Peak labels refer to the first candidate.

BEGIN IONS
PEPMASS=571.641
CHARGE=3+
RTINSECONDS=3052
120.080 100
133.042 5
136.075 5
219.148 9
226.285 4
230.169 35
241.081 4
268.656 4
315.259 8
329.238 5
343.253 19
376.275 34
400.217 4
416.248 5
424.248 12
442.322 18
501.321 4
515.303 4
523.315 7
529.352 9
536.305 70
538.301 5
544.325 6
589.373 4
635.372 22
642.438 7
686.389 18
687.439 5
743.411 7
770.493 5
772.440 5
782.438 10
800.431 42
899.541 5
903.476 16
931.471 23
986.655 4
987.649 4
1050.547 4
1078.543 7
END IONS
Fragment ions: 376.28 y1; 536.31 y2; 268.66 y2^2; 635.37 y3; 782.44 y4; 343.25 b1; 442.32 b2; 686.39 b4; 743.41 b5; 800.43 b6; 931.47 b7; 1078.54 b8; 315.26 a1; 772.44 a6; 903.48 a7; 1050.55 a8; 120.08 imm(F); 133.04 imm(C(cam)); 230.17 intact tag
Matches:
- [TMT6plex]-LVEN[Deamidated]GGMFVC[Carbamidomethyl]K[TMT6plex]: 98%
Molecular formula: C70[13C]8H127N15[15N]2O21S2 | Calculated mass: 1711.9043 Da | Share of listed intensity explained: 80% | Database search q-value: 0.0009 | Protein: Transcription elongation factor SPT5 (SUPT5H, O00267) | Position in protein: 629-639 | Neutral mass: 1711.901 Da | Order not fixed by the main ion series: E3-N4

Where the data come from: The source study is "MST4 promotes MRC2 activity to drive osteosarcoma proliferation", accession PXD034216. The sample comes from Homo sapiens. The sample: strain: SaOS-2; material: osteosarcoma cells; tmt mix: MST4 overexpression and empty vector control, three replicates each. Enzymatic digestion was performed using trypsin. Measured on Orbitrap Fusion (HCD).